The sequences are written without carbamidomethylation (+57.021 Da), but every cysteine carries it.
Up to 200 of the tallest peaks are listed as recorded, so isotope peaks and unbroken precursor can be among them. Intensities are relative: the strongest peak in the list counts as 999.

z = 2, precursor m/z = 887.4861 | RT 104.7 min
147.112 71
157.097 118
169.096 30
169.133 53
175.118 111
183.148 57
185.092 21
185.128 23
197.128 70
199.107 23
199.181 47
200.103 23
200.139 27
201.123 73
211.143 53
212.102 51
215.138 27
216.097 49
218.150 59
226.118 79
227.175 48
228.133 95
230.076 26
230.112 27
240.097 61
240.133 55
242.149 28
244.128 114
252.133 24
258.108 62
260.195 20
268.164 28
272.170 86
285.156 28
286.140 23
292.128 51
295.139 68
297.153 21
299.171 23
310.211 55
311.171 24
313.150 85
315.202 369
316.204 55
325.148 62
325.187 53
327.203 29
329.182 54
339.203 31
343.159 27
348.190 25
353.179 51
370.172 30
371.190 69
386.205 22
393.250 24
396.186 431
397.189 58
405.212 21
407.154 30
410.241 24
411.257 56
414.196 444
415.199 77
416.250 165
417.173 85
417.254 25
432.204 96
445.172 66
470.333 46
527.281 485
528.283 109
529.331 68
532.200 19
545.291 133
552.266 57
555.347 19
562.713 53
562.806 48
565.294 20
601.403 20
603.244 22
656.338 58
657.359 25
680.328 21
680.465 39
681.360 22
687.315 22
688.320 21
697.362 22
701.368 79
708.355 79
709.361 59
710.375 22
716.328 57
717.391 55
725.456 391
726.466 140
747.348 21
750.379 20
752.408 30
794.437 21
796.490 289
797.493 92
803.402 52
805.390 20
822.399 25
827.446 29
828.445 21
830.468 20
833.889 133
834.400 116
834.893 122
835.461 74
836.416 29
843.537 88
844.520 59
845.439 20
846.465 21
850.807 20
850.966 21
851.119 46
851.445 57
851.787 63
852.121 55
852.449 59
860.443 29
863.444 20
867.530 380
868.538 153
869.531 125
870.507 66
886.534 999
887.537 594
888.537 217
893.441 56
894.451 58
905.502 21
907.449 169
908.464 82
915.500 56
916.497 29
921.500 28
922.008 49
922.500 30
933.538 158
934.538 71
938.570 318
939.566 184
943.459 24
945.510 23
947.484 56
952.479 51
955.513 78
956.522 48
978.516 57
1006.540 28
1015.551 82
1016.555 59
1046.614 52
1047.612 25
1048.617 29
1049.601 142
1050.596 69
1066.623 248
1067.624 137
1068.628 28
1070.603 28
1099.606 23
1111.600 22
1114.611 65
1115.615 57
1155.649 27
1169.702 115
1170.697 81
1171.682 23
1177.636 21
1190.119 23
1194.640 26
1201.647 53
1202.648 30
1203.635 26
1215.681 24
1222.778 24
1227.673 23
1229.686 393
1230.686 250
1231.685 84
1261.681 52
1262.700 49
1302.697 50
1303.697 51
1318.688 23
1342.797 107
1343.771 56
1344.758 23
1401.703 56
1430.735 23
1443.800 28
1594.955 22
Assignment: [Carbamyl]-ISSTLYQAAAPVLTPAK (99%)
PTMs: carbamylation on the N-terminus | Elemental formula: C80H132N20O25 | Theoretical neutral mass: 1772.9673 Da | Mass error: -5.4 ppm | Explained intensity: 44% | Organism: Homo sapiens | Observed mass: 1772.958 Da
Fragment ions:
147.112: y1
157.097: b1
169.096: int AP
169.133: int PV-CO
197.128: int PV
199.107: int TP
200.103: int QA
200.139: y2-H2O
201.123: y2-NH3
215.138: int TL
218.150: y2
226.118: b2-H2O
240.133: int AAP
244.128: b2
268.164: int APV
292.128: int YQ
310.211: int PVL
311.171: int AAAP
313.150: b3-H2O
315.202: y3
316.204: y3 M+1
339.203: int AAPV
405.212: int LYQ
411.257: int PVLT
414.196: b4-H2O
415.199: b4-H2O M+1
416.250: y4
417.254: y4 M+1
432.204: b4
527.281: b5-H2O
528.283: b5-H2O M+1
529.331: y5
545.291: b5
708.355: b6
709.361: b6 M+1
725.456: y7
726.466: y7 M+1
796.490: y8
797.493: y8 M+1
836.416: b7
867.530: y9
868.538: y9 M+1
907.449: b8
938.570: y10
939.566: y10 M+1
1048.617: y11-H2O
1049.601: y11-NH3
1050.596: y11-NH3 M+1
1066.623: y11
1067.624: y11 M+1
1068.628: y11 M+2
1229.686: y12
1230.686: y12 M+1
1231.685: y12 M+2
1443.800: y14

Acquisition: Species: Homo sapiens. Experimental condition: strain: NB4; material: cells; medium: RPMI-1640; method: label-free nanoLC-MS/MS, Q Exactive, Top10 HCD. Proteolytic enzyme: trypsin. For these spectra the fragmentation method was HCD.